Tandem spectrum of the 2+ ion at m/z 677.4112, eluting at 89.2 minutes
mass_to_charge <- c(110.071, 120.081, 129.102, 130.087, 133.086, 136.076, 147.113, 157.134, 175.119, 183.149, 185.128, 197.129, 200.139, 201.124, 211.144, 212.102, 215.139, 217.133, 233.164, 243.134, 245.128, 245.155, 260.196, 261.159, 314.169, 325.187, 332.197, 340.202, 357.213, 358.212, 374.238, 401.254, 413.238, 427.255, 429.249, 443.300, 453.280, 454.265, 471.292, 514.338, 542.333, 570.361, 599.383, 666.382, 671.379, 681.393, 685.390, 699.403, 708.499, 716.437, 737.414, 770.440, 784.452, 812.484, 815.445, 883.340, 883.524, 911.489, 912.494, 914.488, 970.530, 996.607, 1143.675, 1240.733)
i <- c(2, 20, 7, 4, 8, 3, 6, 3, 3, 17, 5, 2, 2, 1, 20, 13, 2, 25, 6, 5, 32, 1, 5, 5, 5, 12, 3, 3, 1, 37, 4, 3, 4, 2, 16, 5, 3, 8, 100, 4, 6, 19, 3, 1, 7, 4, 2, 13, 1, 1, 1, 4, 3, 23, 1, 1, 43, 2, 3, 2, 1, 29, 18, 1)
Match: LPFLALEVPNLK, confident, 99%
Modified residues: none; Chemical formula: C66H108N14O16; Cleavages seen: 11 of 11; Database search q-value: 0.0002; Protein's organism: Apis mellifera; Measured neutral mass: 1352.808 Da; Stretches of unproven order: none
Ion assignments:
y1	147.11
y2	260.20
y3	374.24
y5	570.36
y6	699.40
y7	812.48
y9	996.61
y10	1143.68
y11	1240.73
b2	211.14
b3	358.21
b4	471.29
b5	542.33
b7	784.45
b8	883.52
y1-18	129.10
y1-17	130.09
y3-17	357.21
y4-17	454.27
y6-18	681.39
b3-18	340.20
b4-18	453.28
a2	183.15
a4	443.30
a5	514.34
int(LA-28)	157.13
int(LA)	185.13
int(VP)	197.13
int(PN)	212.10
int(LE-28)	215.14
int(PF-28)	217.13
int(FL-28)	233.16
int(LE)	243.13
int(PF)	245.13
int(FL)	261.16
int(ALE)	314.17
int(PNL)	325.19
int(FLA)	332.20
int(ALEV)	413.24
int(LALE)	427.26
int(PFLA)	429.25
int(PFLALE)	671.38
imm F	120.08

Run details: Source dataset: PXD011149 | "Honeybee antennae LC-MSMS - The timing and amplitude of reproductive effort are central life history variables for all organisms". The analysed material came from Apis mellifera. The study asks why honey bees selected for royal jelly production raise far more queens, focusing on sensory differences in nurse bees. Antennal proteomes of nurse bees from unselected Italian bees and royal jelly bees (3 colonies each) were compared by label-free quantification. Proteolysis was carried out with trypsin. For these measurements the instrument was Q Exactive.